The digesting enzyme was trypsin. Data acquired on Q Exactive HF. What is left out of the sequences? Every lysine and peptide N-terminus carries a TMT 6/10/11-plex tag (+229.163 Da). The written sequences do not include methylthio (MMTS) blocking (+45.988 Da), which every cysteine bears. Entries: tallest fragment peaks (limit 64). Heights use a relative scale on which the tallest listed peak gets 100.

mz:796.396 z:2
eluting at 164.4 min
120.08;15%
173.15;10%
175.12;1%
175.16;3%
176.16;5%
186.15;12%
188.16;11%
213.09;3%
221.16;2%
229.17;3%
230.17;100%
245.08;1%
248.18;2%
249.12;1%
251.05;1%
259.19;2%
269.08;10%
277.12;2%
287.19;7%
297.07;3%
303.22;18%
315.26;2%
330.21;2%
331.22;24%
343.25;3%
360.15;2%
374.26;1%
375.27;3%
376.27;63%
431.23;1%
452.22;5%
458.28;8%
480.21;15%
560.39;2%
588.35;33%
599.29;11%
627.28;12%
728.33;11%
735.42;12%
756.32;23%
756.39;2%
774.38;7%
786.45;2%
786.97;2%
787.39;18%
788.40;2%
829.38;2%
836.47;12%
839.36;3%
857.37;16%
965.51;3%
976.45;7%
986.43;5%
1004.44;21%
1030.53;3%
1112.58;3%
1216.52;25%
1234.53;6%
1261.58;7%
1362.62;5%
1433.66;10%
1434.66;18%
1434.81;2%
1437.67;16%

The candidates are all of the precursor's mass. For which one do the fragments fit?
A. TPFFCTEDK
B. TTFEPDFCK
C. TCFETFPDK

Candidate C. Number of matched b and y ions: 4 for A, 4 for B and 14 for C.

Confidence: 0.99
Assignments:
120.08 F immonium
213.09 internal-PD
230.17 tag ion
249.12 internal-TF
269.08 internal-CF-CO
277.12 internal-FE
297.07 internal-CF
303.22 a1
331.22 b1
360.15 internal-FPD
376.27 y1
452.22 a2
480.21 b2
588.35 y3
599.29 a3
627.28 b3
728.33 a4
735.42 y4
756.32 b4
787.39 prec-H2O^2+
829.38 a5
836.47 y5
839.36 b5-H2O
857.37 b5
965.51 y6
976.45 a6
986.43 b6-H2O
1004.44 b6
1112.58 y7
1216.52 b8
1261.58 y8